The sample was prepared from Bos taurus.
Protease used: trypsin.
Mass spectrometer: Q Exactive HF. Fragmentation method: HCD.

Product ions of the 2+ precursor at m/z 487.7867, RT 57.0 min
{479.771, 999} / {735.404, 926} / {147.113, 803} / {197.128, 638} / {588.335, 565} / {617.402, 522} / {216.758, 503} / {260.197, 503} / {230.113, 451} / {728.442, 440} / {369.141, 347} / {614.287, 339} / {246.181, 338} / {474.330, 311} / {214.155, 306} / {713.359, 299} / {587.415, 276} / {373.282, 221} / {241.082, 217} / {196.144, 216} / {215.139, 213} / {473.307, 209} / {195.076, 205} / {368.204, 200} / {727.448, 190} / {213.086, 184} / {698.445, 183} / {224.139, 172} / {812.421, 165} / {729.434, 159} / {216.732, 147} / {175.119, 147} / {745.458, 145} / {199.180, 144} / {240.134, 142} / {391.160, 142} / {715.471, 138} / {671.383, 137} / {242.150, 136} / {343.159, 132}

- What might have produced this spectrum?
  TQQPFLLK
How sure: confident, 99%

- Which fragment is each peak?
  147.113 is y1 | 617.402 is y5 | 260.197 is y2 | 230.113 is b2 | 373.282 is y3 | 213.086 is b2-NH3 | 745.458 is y6